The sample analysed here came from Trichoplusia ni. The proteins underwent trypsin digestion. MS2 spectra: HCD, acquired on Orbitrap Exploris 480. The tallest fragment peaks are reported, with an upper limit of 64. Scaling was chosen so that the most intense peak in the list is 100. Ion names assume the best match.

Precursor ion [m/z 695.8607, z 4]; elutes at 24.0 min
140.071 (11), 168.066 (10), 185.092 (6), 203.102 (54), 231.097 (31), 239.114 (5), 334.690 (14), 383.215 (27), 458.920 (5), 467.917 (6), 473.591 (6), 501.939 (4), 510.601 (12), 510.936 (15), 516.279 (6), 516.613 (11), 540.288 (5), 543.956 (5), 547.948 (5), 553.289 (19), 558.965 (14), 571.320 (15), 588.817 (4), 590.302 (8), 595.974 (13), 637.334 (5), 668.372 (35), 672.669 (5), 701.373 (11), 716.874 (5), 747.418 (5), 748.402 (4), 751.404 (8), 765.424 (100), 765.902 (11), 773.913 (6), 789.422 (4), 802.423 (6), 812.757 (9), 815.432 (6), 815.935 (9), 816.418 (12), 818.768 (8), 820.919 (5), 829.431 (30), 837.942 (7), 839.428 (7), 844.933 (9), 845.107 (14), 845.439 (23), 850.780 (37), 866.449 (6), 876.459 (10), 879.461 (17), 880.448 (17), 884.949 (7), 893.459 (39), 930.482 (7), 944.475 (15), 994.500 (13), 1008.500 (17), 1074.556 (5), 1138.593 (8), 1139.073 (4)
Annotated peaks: 185.092 int(PS) | 203.102 a2 | 231.097 b2 | 334.690 y6(2+) | 383.215 y7(2+) | 571.320 y5 | 668.372 y6 | 672.669 b17(3+) | 748.402 y7-17 | 765.424 y7 | 816.418 b14(2+) | 850.780 y22(3+) | 876.459 y8-17 | 880.448 b15(2+) | 944.475 b16(2+) | 1008.500 b17(2+)
Leading candidate: TEPPSRTQQRQPPQQQQPPPAQQK - strong, 90%
Modified residues: none | Calculated mass: 2779.4114 Da | Share of listed intensity explained: 47% | Bonds covered: 7 of 23 | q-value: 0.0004 | From protein: BAG domain-containing protein Samui isoform X1 (LOC113494748, A0A7E5VL35) | Precursor neutral mass: 2779.414 Da